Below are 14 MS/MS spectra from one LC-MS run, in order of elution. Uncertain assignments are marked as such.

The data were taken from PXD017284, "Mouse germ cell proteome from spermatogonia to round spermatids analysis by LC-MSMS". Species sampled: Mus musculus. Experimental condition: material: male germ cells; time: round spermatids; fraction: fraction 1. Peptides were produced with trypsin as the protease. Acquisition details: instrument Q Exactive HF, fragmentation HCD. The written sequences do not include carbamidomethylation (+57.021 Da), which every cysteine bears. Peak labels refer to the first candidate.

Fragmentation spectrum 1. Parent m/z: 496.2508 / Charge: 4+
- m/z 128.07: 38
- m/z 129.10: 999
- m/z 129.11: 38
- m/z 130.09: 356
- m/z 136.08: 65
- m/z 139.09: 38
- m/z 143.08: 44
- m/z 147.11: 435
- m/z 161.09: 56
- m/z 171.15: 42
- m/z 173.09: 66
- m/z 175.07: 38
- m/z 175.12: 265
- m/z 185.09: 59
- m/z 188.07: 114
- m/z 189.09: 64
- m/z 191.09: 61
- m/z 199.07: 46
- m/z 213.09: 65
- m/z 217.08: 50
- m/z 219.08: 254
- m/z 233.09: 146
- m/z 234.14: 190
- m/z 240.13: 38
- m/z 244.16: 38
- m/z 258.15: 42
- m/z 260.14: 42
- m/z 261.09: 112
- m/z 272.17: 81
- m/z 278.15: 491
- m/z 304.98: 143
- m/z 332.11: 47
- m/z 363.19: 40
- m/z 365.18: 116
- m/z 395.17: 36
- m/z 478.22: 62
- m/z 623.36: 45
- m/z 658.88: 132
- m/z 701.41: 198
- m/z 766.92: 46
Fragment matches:
147.11,y1
234.14,y2
363.19,y3
701.41,y6
623.36,y11^2
658.88,y12^2
766.92,y14^2
261.09,b2
129.10,y1-H2O
130.09,y1-NH3
173.09,y3-H2O^2
233.09,a2
Rank 1: METSSEASSNKKPLKESK at M+1 (prob. 90%)
Modifications: none
Formula: C81H141N23O32S
Explained intensity: 53%
Bond coverage: 8 of 17
From protein: Membrane-anchored junction protein (Majin, Q9D992)

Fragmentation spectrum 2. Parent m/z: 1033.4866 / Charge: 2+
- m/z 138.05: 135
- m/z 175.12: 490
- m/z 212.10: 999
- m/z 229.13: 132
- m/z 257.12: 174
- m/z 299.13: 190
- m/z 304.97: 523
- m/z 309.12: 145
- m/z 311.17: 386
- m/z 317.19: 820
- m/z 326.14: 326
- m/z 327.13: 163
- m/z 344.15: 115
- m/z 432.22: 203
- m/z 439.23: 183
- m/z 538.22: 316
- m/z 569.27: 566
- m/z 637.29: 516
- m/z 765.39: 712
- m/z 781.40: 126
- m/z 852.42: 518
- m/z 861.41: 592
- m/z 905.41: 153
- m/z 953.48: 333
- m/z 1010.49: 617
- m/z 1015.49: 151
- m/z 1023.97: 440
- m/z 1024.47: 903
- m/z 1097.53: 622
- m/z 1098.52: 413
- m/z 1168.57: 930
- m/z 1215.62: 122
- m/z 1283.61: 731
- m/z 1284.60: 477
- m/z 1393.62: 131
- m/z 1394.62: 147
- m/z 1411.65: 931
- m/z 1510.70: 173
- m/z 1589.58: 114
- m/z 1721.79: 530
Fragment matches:
175.12,y1
317.19,y3
432.22,y4
569.27,y5
765.39,y7
852.42,y8
953.48,y9
1010.49,y10
1097.53,y11
1168.57,y12
1283.61,y13
1411.65,y14
1510.70,y15
1721.79,y17
861.41,y17^2
257.12,b3
344.15,b4
1393.62,y14-H2O
1394.62,y14-NH3
326.14,b4-H2O
327.13,b4-NH3
538.22,b6-NH3
637.29,b7-NH3
229.13,a3
1023.97,precursor-H2O^2
1024.47,precursor-NH3^2
212.10,int(PN)
299.13,int(SPN)
311.17,int(PNV)
439.23,int(PNVQ)
Rank 1: QGASPNVQDASGTSPVHDAAR at M+1 (prob. 99%)
Modifications: none
Formula: C83H133N29O33
Explained intensity: 85%
Bond coverage: 15 of 20
From protein: Cyclin-dependent kinase 4 inhibitor D (Cdkn2d, Q60773)

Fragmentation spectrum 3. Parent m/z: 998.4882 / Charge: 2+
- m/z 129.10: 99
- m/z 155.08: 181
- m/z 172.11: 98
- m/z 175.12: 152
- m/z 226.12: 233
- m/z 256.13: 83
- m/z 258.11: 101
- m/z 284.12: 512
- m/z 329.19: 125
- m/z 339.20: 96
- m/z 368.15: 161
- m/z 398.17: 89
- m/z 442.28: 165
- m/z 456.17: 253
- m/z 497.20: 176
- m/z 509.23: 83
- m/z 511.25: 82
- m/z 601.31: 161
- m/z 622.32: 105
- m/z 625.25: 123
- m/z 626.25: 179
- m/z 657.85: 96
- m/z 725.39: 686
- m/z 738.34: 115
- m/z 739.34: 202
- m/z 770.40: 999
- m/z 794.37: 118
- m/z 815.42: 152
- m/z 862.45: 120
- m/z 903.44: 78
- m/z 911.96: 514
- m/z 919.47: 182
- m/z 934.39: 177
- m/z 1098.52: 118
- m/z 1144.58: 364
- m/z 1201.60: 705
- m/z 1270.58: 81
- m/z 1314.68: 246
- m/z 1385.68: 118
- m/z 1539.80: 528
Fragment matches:
175.12,y1
329.19,y3
442.28,y4
725.39,y7
862.45,y8
919.47,y9
1144.58,y11
1201.60,y12
601.31,y12^2
1314.68,y13
657.85,y13^2
1539.80,y16
770.40,y16^2
911.96,y19^2
456.17,b5
794.37,b9
1270.58,b14
903.44,y19-NH3^2
155.08,int(PG)
226.12,int(PQ)
284.12,int(PGE)
339.20,int(PGAL)
509.23,int(PGEPGA)
Rank 1: GDPGEPGALGPQGHPGELGPR at M+1 (prob. 99%)
Modifications: none
Formula: C85H131N27O29
Explained intensity: 75%
Bond coverage: 11 of 20
From protein: Collagen, type XXII, alpha 1 (Col22a1, E9Q7P1)

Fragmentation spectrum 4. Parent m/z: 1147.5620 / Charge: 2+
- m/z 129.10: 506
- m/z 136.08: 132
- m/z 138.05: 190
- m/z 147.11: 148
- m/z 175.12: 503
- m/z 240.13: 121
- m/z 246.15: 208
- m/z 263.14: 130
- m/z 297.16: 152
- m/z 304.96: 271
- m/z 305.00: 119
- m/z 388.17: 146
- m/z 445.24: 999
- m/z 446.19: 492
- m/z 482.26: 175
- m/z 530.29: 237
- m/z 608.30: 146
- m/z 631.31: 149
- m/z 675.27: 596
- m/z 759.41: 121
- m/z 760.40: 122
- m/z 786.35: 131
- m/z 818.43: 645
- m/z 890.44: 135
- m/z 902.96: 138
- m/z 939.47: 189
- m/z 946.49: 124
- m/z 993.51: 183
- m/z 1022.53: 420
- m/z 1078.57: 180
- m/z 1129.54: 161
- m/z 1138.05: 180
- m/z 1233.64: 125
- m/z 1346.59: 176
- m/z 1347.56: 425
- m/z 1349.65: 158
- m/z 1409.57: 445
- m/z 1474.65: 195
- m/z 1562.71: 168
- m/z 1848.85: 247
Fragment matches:
147.11,y1
445.24,y4
608.30,y5
818.43,y7
446.19,b4
675.27,b7
1346.59,b14
1474.65,b15
129.10,y1-H2O
1138.05,precursor-NH3^2
136.08,Y immonium
Rank 1: RSSDGGDGEGSELVKPLYPSNK at M+2 (prob. 90%)
Modifications: none
Formula: C96H154N28O37
Explained intensity: 42%
Bond coverage: 7 of 21
From protein: Serine/threonine-protein kinase Nek4 (Nek4, Q9Z1J2)

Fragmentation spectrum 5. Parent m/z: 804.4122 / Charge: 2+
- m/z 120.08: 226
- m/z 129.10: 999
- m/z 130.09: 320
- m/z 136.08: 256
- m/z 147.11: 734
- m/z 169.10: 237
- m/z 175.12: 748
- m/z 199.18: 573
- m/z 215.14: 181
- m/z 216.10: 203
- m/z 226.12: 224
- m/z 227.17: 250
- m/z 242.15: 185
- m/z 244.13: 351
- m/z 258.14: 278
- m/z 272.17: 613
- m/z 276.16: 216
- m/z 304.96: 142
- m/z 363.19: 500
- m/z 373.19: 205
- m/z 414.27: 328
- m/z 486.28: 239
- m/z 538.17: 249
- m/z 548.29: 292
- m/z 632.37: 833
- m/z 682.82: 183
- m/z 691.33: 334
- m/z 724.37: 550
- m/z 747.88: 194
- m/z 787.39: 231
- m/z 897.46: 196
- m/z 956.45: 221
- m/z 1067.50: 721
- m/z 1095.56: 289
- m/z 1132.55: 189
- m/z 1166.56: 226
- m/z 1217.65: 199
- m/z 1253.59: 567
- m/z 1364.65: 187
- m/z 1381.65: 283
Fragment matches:
147.11,y1
276.16,y2
363.19,y3
1067.50,y10
1166.56,y11
1253.59,y12
1381.65,y13
691.33,y13^2
747.88,y14^2
227.17,b2
1132.55,b11
129.10,y1-H2O
130.09,y1-NH3
258.14,y2-H2O
682.82,y13-NH3^2
199.18,a2
169.10,int(AP)
216.10,int(QS)
226.12,int(SVG-H2O)
242.15,int(LQ)
244.13,int(SVG)
Rank 1: LLQSVGQAPESISEK + a sodium ion in place of a proton (+21.982 Da) (site open) (prob. 90%)
From protein: NEDD8-activating enzyme E1 regulatory subunit (Nae1, Q8VBW6)

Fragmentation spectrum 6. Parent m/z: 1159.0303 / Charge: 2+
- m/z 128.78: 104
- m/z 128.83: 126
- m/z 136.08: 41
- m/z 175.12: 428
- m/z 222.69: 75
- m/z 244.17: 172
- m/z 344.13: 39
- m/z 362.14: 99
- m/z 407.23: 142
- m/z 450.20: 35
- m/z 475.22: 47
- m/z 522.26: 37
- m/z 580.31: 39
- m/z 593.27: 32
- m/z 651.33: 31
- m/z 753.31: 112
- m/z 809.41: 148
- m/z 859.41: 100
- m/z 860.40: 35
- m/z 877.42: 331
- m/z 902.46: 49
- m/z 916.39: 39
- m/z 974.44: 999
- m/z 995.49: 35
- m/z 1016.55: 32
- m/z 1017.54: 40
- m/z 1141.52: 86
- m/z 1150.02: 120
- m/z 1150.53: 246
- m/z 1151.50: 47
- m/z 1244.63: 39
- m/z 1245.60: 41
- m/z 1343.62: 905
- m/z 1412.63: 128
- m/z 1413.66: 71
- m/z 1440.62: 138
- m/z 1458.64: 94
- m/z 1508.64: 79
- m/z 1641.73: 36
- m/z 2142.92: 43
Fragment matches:
175.12,y1
580.31,y4
651.33,y5
809.41,y7
995.49,y9
1343.62,y12
1458.64,y13
859.41,b8
974.44,b9
1508.64,b14
2142.92,b20
450.20,y3-NH3
1440.62,y13-H2O
1141.52,b11-H2O
1150.02,precursor-H2O^2
1150.53,precursor-NH3^2
136.08,Y immonium
Rank 1: AAGNQNFRN[Deamidated]GQYGEASALYER (prob. 90%)
Modifications: deamidation on N9
Formula: C98H145N31O35
Explained intensity: 66%
Bond coverage: 7 of 20
From protein: Mitochondrial import receptor subunit TOM34 (Tomm34, Q9CYG7)

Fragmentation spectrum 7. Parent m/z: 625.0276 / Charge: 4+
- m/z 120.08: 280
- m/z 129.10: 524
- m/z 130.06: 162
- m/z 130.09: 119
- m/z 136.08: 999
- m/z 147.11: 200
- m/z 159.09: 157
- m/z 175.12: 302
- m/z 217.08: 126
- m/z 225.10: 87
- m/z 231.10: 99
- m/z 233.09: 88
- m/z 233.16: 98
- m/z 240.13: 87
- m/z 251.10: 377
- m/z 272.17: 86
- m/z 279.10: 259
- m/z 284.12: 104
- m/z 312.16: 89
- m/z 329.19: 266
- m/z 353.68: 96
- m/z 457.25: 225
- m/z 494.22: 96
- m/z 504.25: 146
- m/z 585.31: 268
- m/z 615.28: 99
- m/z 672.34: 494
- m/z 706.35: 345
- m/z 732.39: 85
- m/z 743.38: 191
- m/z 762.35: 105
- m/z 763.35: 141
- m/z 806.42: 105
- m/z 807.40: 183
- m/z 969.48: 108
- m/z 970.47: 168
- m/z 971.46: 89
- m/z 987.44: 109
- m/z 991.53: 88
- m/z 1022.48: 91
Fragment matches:
175.12,y1
272.17,y2
329.19,y3
457.25,y4
585.31,y6
672.34,y7
743.38,y8
284.12,int(PGE)
159.09,W immonium
Rank 1: SGPGEMNSDAQHNWELASGAQGPR at M+1 (prob. 90%)
Modifications: none
Formula: C102H154N34O38S
Explained intensity: 27%
Bond coverage: 7 of 23
From protein: PAS domain-containing serine/threonine-protein kinase (Pask, Q8CEE6)

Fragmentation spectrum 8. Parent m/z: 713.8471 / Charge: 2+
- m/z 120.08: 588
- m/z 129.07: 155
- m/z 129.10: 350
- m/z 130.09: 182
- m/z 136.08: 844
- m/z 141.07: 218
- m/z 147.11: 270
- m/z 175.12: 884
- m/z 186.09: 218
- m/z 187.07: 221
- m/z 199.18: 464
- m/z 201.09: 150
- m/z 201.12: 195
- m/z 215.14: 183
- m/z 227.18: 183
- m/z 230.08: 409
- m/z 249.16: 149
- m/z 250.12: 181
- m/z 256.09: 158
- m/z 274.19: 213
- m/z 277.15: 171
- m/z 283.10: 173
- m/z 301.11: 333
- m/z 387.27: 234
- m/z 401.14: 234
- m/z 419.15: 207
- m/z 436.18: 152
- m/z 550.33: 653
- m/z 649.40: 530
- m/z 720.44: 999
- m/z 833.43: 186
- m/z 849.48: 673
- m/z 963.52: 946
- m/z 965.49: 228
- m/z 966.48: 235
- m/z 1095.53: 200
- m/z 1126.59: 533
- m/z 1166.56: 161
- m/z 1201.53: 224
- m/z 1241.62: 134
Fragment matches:
175.12,y1
274.19,y2
387.27,y3
550.33,y4
649.40,y5
720.44,y6
849.48,y7
963.52,y8
1126.59,y9
1241.62,y10
186.09,b2
301.11,b3
283.10,b3-H2O
201.09,int(EA)
230.08,int(NN[Deamidated])
249.16,int(YL-CO)
277.15,int(YL)
136.08,Y immonium
Rank 1: ANN[Deamidated]YNEAVYLVR (prob. 75%) or AN[Deamidated]NYNEAVYLVR (prob. 20%)
Localization is not certain.
From protein: Nuclear cap-binding protein subunit 1 (Ncbp1, Q3UYV9)

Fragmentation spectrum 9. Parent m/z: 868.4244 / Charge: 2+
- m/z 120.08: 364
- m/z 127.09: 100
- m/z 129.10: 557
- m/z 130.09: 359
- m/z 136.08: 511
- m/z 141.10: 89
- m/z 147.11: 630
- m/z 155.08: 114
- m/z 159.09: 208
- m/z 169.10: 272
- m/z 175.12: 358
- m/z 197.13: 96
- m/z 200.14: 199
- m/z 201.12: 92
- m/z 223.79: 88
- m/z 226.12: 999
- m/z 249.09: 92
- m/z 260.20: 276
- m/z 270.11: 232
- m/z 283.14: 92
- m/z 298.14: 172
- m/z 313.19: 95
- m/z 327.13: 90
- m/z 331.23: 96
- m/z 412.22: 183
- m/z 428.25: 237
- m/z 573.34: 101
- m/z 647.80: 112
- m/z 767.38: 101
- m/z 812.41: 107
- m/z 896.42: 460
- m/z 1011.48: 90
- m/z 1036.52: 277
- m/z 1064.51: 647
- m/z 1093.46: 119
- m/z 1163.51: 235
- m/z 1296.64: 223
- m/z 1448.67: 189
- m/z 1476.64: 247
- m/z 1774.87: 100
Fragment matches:
147.11,y1
260.20,y2
331.23,y3
573.34,y5
1011.48,y9
1296.64,y12
155.08,b2
270.11,b3
327.13,b4
1163.51,b12
1476.64,b15
129.10,y1-H2O
130.09,y1-NH3
127.09,a2
1448.67,a15
313.19,int(QAI)
Rank 1: GPDGLTALEATDNQAIK and a sodium ion in place of a proton (+21.982 Da), position not fixed by the fragments (prob. 90%)
From protein: Myotrophin (Mtpn, P62774)

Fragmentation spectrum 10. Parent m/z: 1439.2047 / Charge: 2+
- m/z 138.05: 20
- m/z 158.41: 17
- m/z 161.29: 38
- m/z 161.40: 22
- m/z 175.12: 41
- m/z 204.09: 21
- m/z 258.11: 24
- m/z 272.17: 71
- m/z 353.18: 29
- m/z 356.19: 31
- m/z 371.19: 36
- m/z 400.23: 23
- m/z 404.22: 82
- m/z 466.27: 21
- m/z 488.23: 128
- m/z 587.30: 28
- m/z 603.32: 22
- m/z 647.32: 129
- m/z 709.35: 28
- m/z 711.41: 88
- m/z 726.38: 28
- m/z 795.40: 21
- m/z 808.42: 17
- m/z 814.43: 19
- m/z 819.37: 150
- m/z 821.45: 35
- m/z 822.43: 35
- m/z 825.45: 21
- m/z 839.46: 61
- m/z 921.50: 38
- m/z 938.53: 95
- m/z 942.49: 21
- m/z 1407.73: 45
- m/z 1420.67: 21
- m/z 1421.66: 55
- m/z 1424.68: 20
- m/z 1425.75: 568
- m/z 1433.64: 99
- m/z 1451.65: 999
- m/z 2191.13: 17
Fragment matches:
175.12,y1
400.23,y3
711.41,y6
1424.68,y13
808.42,y7-H2O
Rank 1: SQSGSPAAPVEQ[Deamidated]VVIHTDTSGDPTLPQR at M+2 (prob. 20%) or SQ[Deamidated]SGSPAAPVEQVVIHTDTSGDPTLPQR at M+2 (prob. 20%) or something unlisted (prob. 60%)

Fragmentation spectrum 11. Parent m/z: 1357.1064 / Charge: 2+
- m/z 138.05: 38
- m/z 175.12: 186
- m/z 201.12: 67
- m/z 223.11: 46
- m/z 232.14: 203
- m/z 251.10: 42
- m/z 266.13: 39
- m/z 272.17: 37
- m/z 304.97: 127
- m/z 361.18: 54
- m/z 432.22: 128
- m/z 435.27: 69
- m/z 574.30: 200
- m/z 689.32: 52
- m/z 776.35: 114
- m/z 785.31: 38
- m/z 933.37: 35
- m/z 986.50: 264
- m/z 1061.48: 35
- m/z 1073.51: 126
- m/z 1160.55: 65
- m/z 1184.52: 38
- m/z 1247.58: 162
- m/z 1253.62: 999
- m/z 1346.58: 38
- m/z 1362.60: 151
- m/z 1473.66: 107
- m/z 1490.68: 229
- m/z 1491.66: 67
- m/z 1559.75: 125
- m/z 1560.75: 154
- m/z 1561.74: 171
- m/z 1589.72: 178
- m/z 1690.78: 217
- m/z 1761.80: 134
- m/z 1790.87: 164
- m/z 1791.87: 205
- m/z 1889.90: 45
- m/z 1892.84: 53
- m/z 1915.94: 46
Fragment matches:
175.12,y1
232.14,y2
361.18,y3
432.22,y4
574.30,y6
689.32,y7
776.35,y8
986.50,y10
1073.51,y11
1160.55,y12
1247.58,y13
1362.60,y14
1490.68,y15
1589.72,y16
1690.78,y17
1761.80,y18
1892.84,y19
201.12,b2
1473.66,y15-NH3
933.37,b9-H2O
Rank 1: SLGNN[Deamidated]GFEMATVQDSSSPLSDAAAEGR at M+1 (prob. 70%) or SLGN[Deamidated]NGFEMATVQDSSSPLSDAAAEGR at M+1 (prob. 15%) or SLGNNGFEMATVQDSSSPLSDAAAEGR at M+2 (prob. 5%)
Either deamidation, or the instrument picked a heavier isotope.
From protein: Break repair meiotic recombinase recruitment factor 1 (Brme1, Q6DIA7)

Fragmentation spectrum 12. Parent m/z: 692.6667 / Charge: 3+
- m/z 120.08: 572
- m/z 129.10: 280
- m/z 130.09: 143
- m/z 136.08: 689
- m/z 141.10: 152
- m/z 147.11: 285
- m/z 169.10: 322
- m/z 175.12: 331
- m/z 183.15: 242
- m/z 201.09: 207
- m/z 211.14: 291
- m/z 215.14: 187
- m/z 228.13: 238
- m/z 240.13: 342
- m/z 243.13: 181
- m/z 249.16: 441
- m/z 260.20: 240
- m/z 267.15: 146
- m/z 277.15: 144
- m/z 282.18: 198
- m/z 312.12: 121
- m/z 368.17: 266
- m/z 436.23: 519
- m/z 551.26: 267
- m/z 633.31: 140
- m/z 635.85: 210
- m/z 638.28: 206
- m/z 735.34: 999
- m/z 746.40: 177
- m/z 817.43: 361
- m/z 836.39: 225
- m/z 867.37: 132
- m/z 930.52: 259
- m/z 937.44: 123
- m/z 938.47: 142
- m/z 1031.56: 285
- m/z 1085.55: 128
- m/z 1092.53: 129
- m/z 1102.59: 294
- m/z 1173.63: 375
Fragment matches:
175.12,y1
938.47,y7
1085.55,y8
312.12,b3-H2O
120.08,F immonium
Rank 1: EEAEMAISQFQQEIQHR at M+2 (prob. 55%) or something unlisted (prob. 45%)

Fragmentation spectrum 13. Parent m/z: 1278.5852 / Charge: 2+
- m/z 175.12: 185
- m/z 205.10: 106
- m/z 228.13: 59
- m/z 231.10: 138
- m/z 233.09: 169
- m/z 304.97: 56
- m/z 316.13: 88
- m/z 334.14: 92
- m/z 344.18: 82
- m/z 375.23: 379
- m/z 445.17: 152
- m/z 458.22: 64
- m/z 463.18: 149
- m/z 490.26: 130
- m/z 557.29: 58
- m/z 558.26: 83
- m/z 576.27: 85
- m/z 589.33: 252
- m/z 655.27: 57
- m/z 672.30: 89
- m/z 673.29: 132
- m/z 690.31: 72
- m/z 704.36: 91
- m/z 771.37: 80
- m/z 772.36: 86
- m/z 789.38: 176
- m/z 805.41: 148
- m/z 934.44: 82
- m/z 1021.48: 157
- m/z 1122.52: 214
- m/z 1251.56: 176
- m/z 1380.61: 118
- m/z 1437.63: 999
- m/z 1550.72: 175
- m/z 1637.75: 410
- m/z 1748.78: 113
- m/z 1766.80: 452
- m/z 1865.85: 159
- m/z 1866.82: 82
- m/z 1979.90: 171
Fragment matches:
175.12,y1
375.23,y3
490.26,y4
589.33,y5
704.36,y6
805.41,y7
934.44,y8
1021.48,y9
1122.52,y10
1251.56,y11
1380.61,y12
1437.63,y13
1550.72,y14
1637.75,y15
1766.80,y16
1865.85,y17
1979.90,y18
233.09,b2
334.14,b3
463.18,b4
576.27,b5
690.31,b6
789.38,b7
1748.78,y16-H2O
316.13,b3-H2O
445.17,b4-H2O
558.26,b5-H2O
672.30,b6-H2O
673.29,b6-NH3
771.37,b7-H2O
772.36,b7-NH3
205.10,a2
228.13,int(LN)
231.10,int(TE)
344.18,int(TEL)
458.22,int(TELN)
Rank 1: TMTELNVESIGEETSETDVDSIR at M+1 (prob. 99%)
Modifications: none
Formula: C103H171N27O46S
Explained intensity: 96%
Bond coverage: 20 of 22
From protein: Coiled-coil domain-containing protein 40 (Ccdc40, Q8BI79)

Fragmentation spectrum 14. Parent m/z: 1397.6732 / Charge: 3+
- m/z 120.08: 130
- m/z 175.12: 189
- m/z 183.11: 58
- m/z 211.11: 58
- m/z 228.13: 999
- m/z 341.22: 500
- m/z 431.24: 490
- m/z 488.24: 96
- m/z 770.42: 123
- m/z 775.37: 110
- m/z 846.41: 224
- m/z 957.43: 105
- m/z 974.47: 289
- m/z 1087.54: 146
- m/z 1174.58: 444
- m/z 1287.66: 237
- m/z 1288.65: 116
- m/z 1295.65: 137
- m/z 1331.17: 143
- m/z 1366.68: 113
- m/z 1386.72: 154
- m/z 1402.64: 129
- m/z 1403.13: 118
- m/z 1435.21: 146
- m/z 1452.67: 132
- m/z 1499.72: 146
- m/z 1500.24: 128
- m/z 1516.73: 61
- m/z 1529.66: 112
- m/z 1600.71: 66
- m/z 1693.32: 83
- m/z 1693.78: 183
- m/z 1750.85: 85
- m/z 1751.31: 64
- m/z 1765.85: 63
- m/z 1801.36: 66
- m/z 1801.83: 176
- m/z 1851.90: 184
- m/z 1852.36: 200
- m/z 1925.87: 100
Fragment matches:
175.12,y1
431.24,y3
775.37,y6
846.41,y7
974.47,y8
1087.54,y9
1174.58,y10
1287.66,y11
1386.72,y12
1765.85,y15
1295.65,y22^2
1331.17,y23^2
1366.68,y24^2
1435.21,y25^2
1499.72,y26^2
1693.32,y29^2
1750.85,y30^2
1801.36,y31^2
1851.90,y32^2
228.13,b2
341.22,b3
1529.66,b13
1600.71,b14
1402.64,b24^2
957.43,y8-NH3
211.11,b2-NH3
120.08,F immonium
Rank 1: LNLFTTDEEEEHAALSRPEELSYEVISIQATQDQQR at M+1 (prob. 99%)
Modifications: none
Formula: C179H281N49O67
Explained intensity: 78%
Bond coverage: 21 of 35
From protein: Protein OSCP1 (Oscp1, Q8BHW2)